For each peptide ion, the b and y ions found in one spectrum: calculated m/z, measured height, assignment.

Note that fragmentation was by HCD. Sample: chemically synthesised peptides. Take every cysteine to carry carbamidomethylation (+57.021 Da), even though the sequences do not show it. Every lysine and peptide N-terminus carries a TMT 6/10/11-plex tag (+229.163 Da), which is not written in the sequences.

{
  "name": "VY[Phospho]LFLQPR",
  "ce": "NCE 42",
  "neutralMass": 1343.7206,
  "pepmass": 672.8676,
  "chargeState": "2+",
  "mz": [175.119, 272.172, 329.239, 400.230, 513.314, 572.268, 660.383, 685.352, 773.467, 832.421, 945.505, 1016.497, 1073.563],
  "height": [39, 100, 43, 24, 13, 31, 11, 49, 8, 54, 17, 8, 6],
  "assignment": ["y1", "y2", "b1", "y3", "y4", "b2", "y5", "b3", "y6", "b4", "b5", "y7", "b6"]
}

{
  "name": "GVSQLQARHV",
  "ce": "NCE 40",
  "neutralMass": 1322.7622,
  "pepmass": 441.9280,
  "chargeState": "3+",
  "mz": [118.086, 241.645, 255.145, 287.192, 386.260, 411.246, 473.292, 482.283, 535.319, 601.351, 610.342, 714.435, 723.426, 842.493, 851.485, 913.530, 938.517],
  "height": [6, 1, 38, 53, 100, 10, 92, 45, 9, 67, 57, 8, 21, 3, 2, 3, 1],
  "assignment": ["y1", "y4 2+", "y2", "b1", "b2", "y3", "b3", "y4", "b8 2+", "b4", "y5", "b5", "y6", "b6", "y7", "b7", "y8"]
}

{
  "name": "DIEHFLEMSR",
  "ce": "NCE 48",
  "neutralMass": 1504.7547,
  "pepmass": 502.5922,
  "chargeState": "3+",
  "mz": [175.119, 262.151, 345.197, 362.695, 393.191, 436.229, 458.281, 522.234, 587.324, 635.318, 724.383, 782.387],
  "height": [21, 5, 100, 13, 17, 1, 46, 13, 78, 17, 4, 9],
  "assignment": ["y1", "y2", "b1", "b4 2+", "y3", "b5 2+", "b2", "y4", "b3", "y5", "b4", "y6"]
}

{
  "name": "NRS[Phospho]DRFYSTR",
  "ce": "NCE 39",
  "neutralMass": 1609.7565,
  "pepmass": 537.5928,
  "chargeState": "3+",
  "mz": [175.119, 250.661, 276.167, 334.160, 344.213, 363.199, 391.673, 415.219, 472.733, 500.314, 526.262, 673.330, 829.432],
  "height": [100, 12, 7, 3, 12, 19, 3, 64, 31, 9, 36, 36, 6],
  "assignment": ["y1", "b2 2+", "y2", "b3 2+", "b1", "y3", "b4 2+", "y6 2+", "y7 2+", "b2", "y4", "y5", "y6"]
}

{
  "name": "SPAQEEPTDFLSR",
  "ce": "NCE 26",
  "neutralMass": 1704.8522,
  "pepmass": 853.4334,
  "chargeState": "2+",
  "mz": [175.119, 262.151, 317.202, 375.235, 485.292, 522.303, 613.351, 637.330, 695.336, 742.393, 835.431, 871.436, 964.473, 1069.536, 1093.516, 1184.563, 1221.575, 1292.612, 1331.632, 1389.664, 1444.716, 1531.748],
  "height": [16, 5, 100, 3, 10, 92, 11, 3, 18, 18, 32, 33, 11, 1, 5, 27, 3, 2, 3, 30, 3, 3],
  "assignment": ["y1", "y2", "b1", "y3", "b3", "y4", "b4", "y5", "y12 2+", "b5", "y7", "b6", "y8", "b8", "y9", "b9", "y10", "y11", "b10", "y12", "b11", "b12"]
}

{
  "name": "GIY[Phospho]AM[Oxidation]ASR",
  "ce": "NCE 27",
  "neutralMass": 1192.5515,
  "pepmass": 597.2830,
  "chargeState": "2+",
  "mz": [175.119, 262.151, 287.192, 333.188, 400.276, 714.343, 794.290, 861.378, 932.415],
  "height": [100, 47, 32, 30, 27, 19, 15, 27, 31],
  "assignment": ["y1", "y2", "b1", "y3", "b2", "b4", "y6", "b5", "b6"]
}

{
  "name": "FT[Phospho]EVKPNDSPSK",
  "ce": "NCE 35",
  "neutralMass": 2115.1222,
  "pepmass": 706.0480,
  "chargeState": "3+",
  "mz": [280.684, 376.276, 377.239, 463.308, 487.261, 560.361, 572.314, 647.393, 665.890, 677.862, 687.295, 715.424, 735.376, 762.419, 778.892, 779.946, 786.364, 876.462, 973.515, 1143.622],
  "height": [2, 22, 22, 6, 9, 42, 43, 100, 42, 9, 4, 26, 36, 9, 3, 49, 6, 4, 44, 3],
  "assignment": ["y3 2+", "y1", "b1", "y2", "y7 2+", "y3", "b5 2+", "y4", "y8 2+", "b7 2+", "b3", "y9 2+", "b8 2+", "y5", "b9 2+", "y10 2+", "b4", "y6", "y7", "b5"]
}